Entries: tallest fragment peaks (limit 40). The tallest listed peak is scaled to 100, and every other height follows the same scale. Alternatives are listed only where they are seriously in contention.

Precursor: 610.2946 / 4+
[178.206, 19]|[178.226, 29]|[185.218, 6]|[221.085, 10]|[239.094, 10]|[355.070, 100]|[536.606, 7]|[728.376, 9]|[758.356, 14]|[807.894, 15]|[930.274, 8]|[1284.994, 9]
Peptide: ASAPSPNAQVAC[Carbamidomethyl]DHC[Carbamidomethyl]LK[GG]EAAVK
Estimated confidence: possible
Other possibilities: ASAPSPNAQVAC[Carbamidomethyl]DHC[Carbamidomethyl]LKEAAVK[GG] (unlikely)
Too few site-determining ions to place the modification firmly.
Ion assignments (best match): 758.356 (y12++); 807.894 (y13++)

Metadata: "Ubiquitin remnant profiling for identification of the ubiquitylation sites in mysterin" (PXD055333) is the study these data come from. The specimen is from Homo sapiens. The sample: strain: HEK293T; material: cells; genotype: mysterin RING finger and RZ finger mutant (H4014N/H4509A) overexpression; extract: K-ε-GG ubiquitin remnant peptide enrichment. Protein digestion was performed with trypsin. Mass spectrometer Orbitrap Fusion Lumos, fragmentation HCD.